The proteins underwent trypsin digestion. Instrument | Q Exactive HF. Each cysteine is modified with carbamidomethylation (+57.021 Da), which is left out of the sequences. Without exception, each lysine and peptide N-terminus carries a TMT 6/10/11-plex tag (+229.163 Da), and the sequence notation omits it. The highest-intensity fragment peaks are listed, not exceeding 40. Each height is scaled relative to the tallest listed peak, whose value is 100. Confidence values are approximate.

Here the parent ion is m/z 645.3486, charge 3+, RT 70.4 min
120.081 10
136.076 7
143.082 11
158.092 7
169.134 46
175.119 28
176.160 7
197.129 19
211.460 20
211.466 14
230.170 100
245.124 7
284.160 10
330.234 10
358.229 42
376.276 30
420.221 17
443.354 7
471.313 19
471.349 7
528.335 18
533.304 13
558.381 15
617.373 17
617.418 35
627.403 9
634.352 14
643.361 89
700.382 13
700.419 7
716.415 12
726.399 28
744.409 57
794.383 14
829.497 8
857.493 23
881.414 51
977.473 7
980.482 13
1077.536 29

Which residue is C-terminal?
R = arginine.

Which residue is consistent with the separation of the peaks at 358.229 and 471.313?
Here the gap is 113.084, a match for leucine or isoleucine (L/I) with its residue mass of 113.084.

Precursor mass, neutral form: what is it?
That works out to 1933.024 Da: (m/z − 1.00728) × 3.

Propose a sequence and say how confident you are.
QIGDTLPVSCTISASR
Confidence: secure
Other contenders: none

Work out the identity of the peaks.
{"175.12": "y1", "420.22": "y4", "533.30": "y5", "634.35": "y6", "794.38": "y7", "881.41": "y8", "980.48": "y9", "1077.54": "y10", "358.23": "b1", "471.31": "b2", "528.34": "b3", "643.36": "b4", "744.41": "b5", "857.49": "b6", "158.09": "y1-NH3", "245.12": "y2-NH3", "726.40": "b5-H2O", "330.23": "a1", "716.42": "a5", "829.50": "a6", "169.13": "internal PV-CO", "197.13": "internal PV", "284.16": "internal PVS", "230.17": "cleaved tag"}

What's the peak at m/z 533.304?
That peak, m/z 533.304, is y5: the last 5 residues (ISASR), charge 1+.

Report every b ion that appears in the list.
b1, b2, b3, b4, b5 and b6.